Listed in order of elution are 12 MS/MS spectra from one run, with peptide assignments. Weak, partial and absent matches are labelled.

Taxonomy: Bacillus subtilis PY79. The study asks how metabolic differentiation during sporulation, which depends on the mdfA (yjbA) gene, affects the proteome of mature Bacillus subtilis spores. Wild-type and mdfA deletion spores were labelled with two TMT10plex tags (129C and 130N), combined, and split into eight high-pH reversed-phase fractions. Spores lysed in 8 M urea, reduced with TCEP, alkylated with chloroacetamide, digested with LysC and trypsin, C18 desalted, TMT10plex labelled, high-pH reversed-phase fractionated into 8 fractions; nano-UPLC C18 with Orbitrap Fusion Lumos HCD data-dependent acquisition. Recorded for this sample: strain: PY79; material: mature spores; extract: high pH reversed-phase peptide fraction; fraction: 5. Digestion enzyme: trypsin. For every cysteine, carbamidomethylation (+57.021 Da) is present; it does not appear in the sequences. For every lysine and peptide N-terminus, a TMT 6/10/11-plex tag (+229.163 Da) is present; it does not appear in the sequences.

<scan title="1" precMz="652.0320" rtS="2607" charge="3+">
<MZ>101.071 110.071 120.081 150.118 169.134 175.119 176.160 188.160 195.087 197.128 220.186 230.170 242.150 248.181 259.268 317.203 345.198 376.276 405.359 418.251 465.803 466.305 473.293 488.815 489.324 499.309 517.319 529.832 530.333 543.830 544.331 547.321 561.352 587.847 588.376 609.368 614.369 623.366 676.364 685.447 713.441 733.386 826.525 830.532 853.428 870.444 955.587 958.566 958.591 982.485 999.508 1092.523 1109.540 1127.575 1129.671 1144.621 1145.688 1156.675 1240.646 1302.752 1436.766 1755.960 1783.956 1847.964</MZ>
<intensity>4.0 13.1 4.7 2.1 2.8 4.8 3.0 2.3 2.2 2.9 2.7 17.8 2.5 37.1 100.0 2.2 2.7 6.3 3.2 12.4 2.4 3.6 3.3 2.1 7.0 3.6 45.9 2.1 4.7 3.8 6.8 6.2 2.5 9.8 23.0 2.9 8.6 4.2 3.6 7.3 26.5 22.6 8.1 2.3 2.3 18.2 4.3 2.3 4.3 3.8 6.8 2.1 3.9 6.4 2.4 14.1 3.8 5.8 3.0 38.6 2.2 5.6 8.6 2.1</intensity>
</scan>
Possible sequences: {"STVPVLQQHGETITGR via the M+2 peak": "strong"}
Formula: C81[13C]4H143N24[15N]O27
Calculated mass: 1951.0690 Da
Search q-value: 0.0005
Observed mass: 1953.074 Da (M+2 peak)
Order taken from the database: T12-G15
What each peak is:
101.071: Q immonium
110.071: H immonium
175.119: y1
230.170: whole tag
317.203: b1
418.251: b2
489.324: a3
499.309: b3-H2O
517.319: b3
547.321: y5
614.369: b4
676.364: y6
685.447: a5
713.441: b5
733.386: y7
826.525: b6
870.444: y8
1109.540: y10-NH3

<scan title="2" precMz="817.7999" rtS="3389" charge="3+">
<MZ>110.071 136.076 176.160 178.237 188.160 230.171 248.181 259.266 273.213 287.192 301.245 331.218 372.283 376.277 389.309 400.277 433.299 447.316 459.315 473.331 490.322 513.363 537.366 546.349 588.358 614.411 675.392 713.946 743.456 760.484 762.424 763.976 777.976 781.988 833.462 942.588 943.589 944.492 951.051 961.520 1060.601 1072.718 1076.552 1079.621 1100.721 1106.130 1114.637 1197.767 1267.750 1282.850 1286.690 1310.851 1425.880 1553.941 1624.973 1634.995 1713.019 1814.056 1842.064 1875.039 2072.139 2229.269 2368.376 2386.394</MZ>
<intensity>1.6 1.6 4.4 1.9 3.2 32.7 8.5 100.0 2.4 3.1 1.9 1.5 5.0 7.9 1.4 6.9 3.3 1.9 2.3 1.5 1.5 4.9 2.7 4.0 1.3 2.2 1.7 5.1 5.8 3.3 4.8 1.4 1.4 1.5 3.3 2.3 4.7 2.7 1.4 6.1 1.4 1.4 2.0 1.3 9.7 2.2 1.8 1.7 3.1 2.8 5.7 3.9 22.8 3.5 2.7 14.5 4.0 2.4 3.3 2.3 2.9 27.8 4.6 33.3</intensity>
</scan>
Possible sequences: {"GLLTEKPLDQASESM[Oxidation]K via the M+1 peak": "very strong"}
Formula: C98[13C]12H187N22[15N]3O34S
Calculated mass: 2449.3707 Da
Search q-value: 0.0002
Observed mass: 2450.378 Da (M+1 peak)
Order taken from the database: S12-M15
What each peak is:
230.171: whole tag
287.192: b1
372.283: a2
376.277: y1
400.277: b2
459.315: y2-CH4SO
513.363: b3
546.349: y3-CH4SO
614.411: b4
675.392: y4-CH4SO
743.456: b5
762.424: y5-CH4SO
833.462: y6-CH4SO
961.520: y7-CH4SO
1072.718: a6
1076.552: y8-CH4SO
1100.721: b6
1197.767: b7
1282.850: a8
1286.690: y10-CH4SO
1310.851: b8
1425.880: b9
1553.941: b10
1624.973: b11

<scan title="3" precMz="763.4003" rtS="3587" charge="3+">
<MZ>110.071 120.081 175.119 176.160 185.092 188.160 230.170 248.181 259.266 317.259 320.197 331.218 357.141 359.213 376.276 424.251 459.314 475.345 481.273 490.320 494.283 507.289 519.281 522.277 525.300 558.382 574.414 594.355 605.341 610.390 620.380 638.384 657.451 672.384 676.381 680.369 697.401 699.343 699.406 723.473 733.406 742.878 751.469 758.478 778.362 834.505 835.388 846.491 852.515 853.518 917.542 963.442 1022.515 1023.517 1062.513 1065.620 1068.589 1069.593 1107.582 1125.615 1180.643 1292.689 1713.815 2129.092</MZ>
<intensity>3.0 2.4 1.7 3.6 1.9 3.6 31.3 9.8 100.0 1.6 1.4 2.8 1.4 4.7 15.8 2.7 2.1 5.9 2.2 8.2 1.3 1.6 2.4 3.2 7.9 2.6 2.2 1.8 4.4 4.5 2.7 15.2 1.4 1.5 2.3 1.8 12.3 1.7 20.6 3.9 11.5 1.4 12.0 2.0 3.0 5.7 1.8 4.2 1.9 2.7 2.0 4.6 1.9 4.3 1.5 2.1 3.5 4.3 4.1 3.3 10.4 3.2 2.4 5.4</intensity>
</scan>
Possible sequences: {"SAMSGDGQVTFGQAVVM[Oxidation]K via the M+1 peak": "moderate"}
Observed mass: 2287.179 Da (M+1 peak)
What each peak is:
120.081: F immonium
230.170: whole tag
376.276: y1
459.314: y2-CH4SO
519.281: b3
558.382: y3-CH4SO
657.451: y4-CH4SO
778.362: b6
835.388: b7
963.442: b8
1062.513: b9

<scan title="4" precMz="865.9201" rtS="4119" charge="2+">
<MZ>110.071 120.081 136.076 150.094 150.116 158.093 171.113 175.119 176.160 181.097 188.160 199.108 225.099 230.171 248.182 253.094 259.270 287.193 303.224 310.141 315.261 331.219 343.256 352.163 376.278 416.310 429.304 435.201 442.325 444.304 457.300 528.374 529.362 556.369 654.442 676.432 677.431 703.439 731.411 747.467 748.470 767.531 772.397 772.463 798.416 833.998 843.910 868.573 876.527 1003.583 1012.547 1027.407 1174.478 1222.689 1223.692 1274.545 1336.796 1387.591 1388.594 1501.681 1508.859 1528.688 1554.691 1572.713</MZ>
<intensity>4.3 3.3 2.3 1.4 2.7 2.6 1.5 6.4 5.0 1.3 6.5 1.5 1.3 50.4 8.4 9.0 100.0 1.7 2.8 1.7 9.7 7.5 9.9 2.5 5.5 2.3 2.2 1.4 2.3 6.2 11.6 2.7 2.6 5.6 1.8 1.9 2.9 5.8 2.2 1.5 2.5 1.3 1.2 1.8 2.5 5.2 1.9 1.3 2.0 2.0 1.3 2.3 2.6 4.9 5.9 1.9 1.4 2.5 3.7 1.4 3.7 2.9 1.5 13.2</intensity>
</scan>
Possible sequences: {"LVSFAQQN[Deamidated]M[Oxidation]GGGQ[Deamidated]F": "very weak", "LVSFAQQN[Deamidated]M[Oxidation]GGGQF via the M+1 peak": "very weak"}
Observed mass: 1729.826 Da
What each peak is under the best match:
120.081: F immonium
230.171: whole tag
315.261: a1
343.256: b1
442.325: b2
529.362: b3
676.432: b4
747.467: b5
1003.583: b7
1388.594: y13

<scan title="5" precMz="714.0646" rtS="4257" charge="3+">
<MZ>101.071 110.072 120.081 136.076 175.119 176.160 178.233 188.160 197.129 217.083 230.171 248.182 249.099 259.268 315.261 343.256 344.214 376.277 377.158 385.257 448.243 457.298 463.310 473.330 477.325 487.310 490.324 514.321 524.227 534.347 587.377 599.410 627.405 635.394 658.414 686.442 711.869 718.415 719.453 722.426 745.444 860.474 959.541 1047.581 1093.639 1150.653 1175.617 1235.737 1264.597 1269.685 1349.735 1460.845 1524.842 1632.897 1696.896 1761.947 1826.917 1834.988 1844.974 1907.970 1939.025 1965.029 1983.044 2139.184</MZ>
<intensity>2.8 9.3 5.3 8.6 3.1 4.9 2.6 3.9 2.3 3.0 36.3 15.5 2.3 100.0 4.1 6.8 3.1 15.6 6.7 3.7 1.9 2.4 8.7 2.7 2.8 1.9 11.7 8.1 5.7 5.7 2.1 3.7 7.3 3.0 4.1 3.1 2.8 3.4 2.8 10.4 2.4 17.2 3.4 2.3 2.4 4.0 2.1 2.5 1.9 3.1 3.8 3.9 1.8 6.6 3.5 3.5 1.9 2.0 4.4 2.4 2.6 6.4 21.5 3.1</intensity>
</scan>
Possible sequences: {"IFPASDVSEQISTASK via the M+2 peak": "very strong"}
Formula: C89[13C]8H158N20[15N]2O31
Calculated mass: 2137.1672 Da
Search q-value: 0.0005
Observed mass: 2139.172 Da (M+2 peak)
Order taken from the database: S8-E9, Q10-I11
What each peak is:
101.071: Q immonium
120.081: F immonium
230.171: whole tag
315.261: a1
343.256: b1
376.277: y1
463.310: y2
490.324: b2
534.347: y3
587.377: b3
635.394: y4
658.414: b4
722.426: y5
745.444: b5
860.474: b6
959.541: b7
1175.617: b9

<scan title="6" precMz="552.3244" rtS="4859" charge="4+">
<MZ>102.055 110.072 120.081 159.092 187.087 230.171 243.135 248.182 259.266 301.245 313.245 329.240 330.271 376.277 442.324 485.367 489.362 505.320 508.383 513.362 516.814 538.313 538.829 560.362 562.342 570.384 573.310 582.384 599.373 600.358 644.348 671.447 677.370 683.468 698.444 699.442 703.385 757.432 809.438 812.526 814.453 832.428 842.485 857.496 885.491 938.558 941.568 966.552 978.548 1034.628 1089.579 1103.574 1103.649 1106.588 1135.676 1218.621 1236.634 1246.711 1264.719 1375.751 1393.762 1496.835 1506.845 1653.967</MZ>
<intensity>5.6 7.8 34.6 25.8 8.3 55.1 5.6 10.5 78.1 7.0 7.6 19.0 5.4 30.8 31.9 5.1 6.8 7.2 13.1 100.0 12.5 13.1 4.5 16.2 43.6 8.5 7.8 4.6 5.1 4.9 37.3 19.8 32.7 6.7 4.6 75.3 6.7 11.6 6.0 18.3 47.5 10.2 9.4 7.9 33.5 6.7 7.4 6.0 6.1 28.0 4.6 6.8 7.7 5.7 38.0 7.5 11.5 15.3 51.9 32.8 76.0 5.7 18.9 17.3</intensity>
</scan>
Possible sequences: {"VIAWLEETKN[Deamidated]GEK via the M+1 peak": "strong"}
Formula: C92[13C]12H168N19[15N]3O29
Calculated mass: 2204.2661 Da
Observed mass: 2205.268 Da (M+1 peak)
Order taken from the database: none
What each peak is:
102.055: E immonium
159.092: W immonium
230.171: whole tag
243.135: int LE
301.245: a1
329.240: b1
376.277: y1
442.324: b2
485.367: a3
505.320: y2
513.362: b3
562.342: y3
671.447: a4
677.370: y4
699.442: b4
703.385: int ETKN[Deamidated]
812.526: b5
941.568: b6
1034.628: y5
1135.676: y6
1246.711: y7-H2O
1264.719: y7
1375.751: y8-H2O
1393.762: y8
1506.845: y9

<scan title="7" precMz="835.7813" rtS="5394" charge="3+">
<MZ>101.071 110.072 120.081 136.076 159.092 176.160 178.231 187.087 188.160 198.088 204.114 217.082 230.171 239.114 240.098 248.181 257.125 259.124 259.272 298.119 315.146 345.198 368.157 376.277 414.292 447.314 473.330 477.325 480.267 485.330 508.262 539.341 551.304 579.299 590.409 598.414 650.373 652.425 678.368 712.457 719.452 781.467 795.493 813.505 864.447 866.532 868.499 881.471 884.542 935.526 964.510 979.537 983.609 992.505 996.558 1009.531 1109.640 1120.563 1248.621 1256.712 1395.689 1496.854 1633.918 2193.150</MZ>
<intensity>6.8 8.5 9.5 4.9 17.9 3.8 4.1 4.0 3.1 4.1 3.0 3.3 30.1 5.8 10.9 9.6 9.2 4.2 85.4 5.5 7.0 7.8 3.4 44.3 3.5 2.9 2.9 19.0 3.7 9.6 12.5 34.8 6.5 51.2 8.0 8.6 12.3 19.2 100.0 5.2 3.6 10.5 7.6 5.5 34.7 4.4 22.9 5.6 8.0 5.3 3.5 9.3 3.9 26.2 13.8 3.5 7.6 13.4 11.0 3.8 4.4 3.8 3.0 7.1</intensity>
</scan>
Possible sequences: {"DYAVWQQQFIQSELYK via the M+1 peak": "very strong"}
Formula: C112[13C]8H176N24[15N]2O32
Calculated mass: 2503.3153 Da
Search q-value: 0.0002
Observed mass: 2504.322 Da (M+1 peak)
Order taken from the database: none
What each peak is:
101.071: Q immonium
120.081: F immonium
136.076: Y immonium
159.092: W immonium
217.082: int SE
230.171: whole tag
257.125: int QQ
315.146: int WQ
345.198: b1
376.277: y1
480.267: a2
508.262: b2
539.341: y2
551.304: a3
579.299: b3
650.373: a4
652.425: y3
678.368: b4
781.467: y4
864.447: b5
868.499: y5
964.510: a6
979.537: y6-NH3
992.505: b6
996.558: y6
1109.640: y7
1120.563: b7
1248.621: b8
1256.712: y8
1395.689: b9

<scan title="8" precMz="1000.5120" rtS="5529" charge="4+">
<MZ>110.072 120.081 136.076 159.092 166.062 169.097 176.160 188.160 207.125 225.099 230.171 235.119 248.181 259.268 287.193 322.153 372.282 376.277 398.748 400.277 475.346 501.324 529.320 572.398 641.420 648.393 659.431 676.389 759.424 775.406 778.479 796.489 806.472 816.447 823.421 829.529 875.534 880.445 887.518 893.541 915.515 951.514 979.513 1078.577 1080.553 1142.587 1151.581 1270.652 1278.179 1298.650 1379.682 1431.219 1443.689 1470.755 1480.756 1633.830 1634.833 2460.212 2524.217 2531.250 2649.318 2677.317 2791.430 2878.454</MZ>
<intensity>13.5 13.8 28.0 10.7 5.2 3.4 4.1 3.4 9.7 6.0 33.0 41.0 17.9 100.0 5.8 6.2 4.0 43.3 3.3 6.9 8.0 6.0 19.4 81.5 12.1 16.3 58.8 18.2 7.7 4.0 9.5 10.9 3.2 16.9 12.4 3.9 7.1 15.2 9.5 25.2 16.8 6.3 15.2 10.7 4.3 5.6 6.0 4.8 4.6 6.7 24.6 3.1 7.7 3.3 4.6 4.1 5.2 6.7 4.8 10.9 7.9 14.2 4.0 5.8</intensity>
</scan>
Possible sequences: {"GLEFM[Oxidation]GVYWDPALNN[Deamidated]VRGEEAFISYPHSPVK via the M+1 peak": "weak", "GLEFM[Oxidation]GVYWDPALN[Deamidated]NVRGEEAFISYPHSPVK via the M+1 peak": "very weak"}
Observed mass: 3998.019 Da (M+1 peak)
What each peak is under the best match:
110.072: H immonium
120.081: F immonium
136.076: Y immonium
159.092: W immonium
169.097: int PA
207.125: int PH-CO
225.099: int HS
230.171: whole tag
235.119: int PH
287.193: b1
322.153: int PHS
372.282: a2
376.277: y1
398.748: y5^2+
400.277: b2
475.346: y2
501.324: a3
529.320: b3
572.398: y3
641.420: y4-H2O
648.393: a4
659.431: y4
676.389: b4
759.424: b5-CH4SO
778.479: y5-H2O
796.489: y5
816.447: b6-CH4SO
823.421: b5
875.534: y6-H2O
880.445: b6
893.541: y6
915.515: b7-CH4SO
951.514: a7
979.513: b7
1078.577: b8-CH4SO
1142.587: b8
1278.179: y21^2+
1379.682: b10-CH4SO
1443.689: b10
2460.212: b20-CH4SO
2524.217: b20
2531.250: b21-CH4SO

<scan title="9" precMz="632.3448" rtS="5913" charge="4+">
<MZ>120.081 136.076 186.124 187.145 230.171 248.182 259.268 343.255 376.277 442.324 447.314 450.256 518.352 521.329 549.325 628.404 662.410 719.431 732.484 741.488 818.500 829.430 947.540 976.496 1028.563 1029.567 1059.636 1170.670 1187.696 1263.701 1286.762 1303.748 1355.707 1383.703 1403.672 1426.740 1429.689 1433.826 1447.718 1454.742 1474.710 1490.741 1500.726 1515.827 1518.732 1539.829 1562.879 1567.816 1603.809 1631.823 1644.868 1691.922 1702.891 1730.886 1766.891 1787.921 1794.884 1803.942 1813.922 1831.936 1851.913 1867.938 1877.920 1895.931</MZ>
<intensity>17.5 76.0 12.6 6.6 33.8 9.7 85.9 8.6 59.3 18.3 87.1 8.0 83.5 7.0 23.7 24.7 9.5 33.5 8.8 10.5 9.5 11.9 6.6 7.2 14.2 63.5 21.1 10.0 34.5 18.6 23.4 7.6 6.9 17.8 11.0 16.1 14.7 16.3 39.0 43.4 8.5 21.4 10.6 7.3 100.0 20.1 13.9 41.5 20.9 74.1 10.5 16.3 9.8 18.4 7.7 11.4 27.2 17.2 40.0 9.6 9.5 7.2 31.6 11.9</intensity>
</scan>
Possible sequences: {"YGVLGVEM[Oxidation]ETTALYTLAAK with a sodium ion in place of a proton (+21.982 Da); the site is not settled": "strong"}
Observed mass: 2525.350 Da
What each peak is:
136.076: Y immonium
230.171: whole tag
376.277: y1
447.314: y2
450.256: b2
518.352: y3
521.329: a3
549.325: b3
662.410: b4
719.431: b5
732.484: y5
818.500: b6
947.540: b7
1383.703: b11-CH4SO
1429.689: b11-H2O
1454.742: b12-CH4SO
1490.741: a12
1500.726: b12-H2O
1515.827: y12-CH4SO
1518.732: b12
1567.816: b13-CH4SO
1631.823: b13
1644.868: y13-CH4SO
1730.886: b14-CH4SO
1766.891: a14
1794.884: b14
1831.936: b15-CH4SO
1867.938: a15
1877.920: b15-H2O
1895.931: b15

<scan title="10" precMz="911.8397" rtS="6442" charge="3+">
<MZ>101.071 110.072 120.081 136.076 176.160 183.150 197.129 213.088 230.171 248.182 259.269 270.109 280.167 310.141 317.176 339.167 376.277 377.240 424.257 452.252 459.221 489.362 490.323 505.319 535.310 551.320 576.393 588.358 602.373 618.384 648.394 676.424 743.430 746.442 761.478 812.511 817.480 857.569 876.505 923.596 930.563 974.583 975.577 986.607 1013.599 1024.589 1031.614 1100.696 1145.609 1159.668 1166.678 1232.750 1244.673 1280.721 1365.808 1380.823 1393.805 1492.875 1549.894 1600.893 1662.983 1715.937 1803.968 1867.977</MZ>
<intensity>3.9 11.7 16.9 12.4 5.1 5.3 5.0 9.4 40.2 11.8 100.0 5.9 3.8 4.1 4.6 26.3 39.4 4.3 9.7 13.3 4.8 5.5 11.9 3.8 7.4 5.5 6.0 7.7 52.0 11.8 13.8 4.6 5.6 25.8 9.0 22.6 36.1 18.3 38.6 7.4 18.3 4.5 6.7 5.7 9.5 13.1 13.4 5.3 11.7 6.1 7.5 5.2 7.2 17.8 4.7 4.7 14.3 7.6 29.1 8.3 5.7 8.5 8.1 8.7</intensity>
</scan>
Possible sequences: {"FIQQALTQYADSLPDPLPEK via the M+1 peak": "very strong"}
Formula: C120[13C]8H200N26[15N]2O37
Calculated mass: 2731.4838 Da
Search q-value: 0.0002
Observed mass: 2732.497 Da (M+1 peak)
Order taken from the database: Y9-L13, P14-D15, P16-L17
What each peak is:
101.071: Q immonium
120.081: F immonium
136.076: Y immonium
230.171: whole tag
310.141: int PDP
376.277: y1
377.240: b1
490.323: b2
505.319: y2
602.373: y3
618.384: b3
746.442: b4
812.511: y5
817.480: b5
930.563: b6
1013.599: b7-H2O
1024.589: y7
1031.614: b7
1159.668: b8

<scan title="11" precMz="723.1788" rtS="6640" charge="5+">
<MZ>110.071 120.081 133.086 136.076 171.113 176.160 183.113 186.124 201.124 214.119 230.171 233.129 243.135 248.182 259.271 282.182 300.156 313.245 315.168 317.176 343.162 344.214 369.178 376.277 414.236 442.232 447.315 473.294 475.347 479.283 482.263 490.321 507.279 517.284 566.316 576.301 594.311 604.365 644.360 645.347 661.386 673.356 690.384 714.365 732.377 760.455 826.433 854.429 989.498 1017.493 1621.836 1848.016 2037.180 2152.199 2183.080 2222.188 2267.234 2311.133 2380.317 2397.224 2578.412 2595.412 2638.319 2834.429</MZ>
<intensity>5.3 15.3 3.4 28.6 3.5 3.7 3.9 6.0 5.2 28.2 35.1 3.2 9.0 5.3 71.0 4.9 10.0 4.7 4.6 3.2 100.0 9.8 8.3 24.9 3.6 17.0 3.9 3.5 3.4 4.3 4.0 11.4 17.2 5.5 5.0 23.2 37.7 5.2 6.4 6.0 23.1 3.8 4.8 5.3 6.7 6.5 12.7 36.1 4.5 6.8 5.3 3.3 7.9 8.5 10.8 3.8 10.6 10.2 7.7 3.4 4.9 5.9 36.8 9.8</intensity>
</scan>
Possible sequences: {"NYSPYYNTIDDLKDQIVDLTVGNNK plus a sodium ion in place of a proton (+21.982 Da), site not determined": "strong"}
Observed mass: 3610.858 Da
What each peak is:
136.076: Y immonium
183.113: int TV-H2O
201.124: int TV
230.171: whole tag
344.214: b1
376.277: y1
473.294: y2-NH3
479.283: a2
490.321: y2
507.279: b2
566.316: a3
576.301: b3-H2O
594.311: b3
604.365: y3
644.360: y4-NH3
661.386: y4
673.356: b4-H2O
760.455: y5
826.433: a5
854.429: b5
989.498: a6
1017.493: b6
2037.180: y14
2152.199: y15
2183.080: b14
2267.234: y16
2311.133: b15
2380.317: y17
2595.412: y19
2638.319: b18
2834.429: b20-H2O

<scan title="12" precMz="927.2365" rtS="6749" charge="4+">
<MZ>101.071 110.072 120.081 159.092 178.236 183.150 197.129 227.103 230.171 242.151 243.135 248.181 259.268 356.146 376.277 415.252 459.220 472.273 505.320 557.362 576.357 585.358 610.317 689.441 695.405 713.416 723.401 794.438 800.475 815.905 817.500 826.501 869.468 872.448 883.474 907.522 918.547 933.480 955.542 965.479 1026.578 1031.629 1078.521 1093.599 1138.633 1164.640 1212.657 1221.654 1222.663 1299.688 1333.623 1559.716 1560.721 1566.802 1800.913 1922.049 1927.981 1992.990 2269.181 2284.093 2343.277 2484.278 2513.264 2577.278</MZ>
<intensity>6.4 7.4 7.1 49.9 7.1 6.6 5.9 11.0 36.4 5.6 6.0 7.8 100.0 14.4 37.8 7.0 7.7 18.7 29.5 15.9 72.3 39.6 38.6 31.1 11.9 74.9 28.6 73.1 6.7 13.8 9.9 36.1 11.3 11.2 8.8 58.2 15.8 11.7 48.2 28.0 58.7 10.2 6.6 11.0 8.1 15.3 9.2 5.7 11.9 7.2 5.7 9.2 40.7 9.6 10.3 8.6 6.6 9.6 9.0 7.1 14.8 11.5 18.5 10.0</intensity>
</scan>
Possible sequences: {"HAGDIALWAGLAGGAESILIPEADYDMHEIIAR via the M+1 peak": "strong"}
Formula: C163[13C]4H259N42[15N]O50S
Calculated mass: 3703.8871 Da
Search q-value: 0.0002
Observed mass: 3704.917 Da (M+1 peak)
Order taken from the database: H1-D4, L11-I20, P21-E22, A23-D26, M27-R33
What each peak is:
110.072: H immonium
159.092: W immonium
230.171: whole tag
242.151: int AGL
610.317: b4
695.405: a5
723.401: b5
794.438: b6
869.468: y7
907.522: b7
1093.599: b8
1164.640: b9
1221.654: b10
1222.663: b10 M+1
1333.623: y11
1559.716: y13
1560.721: y13 M+1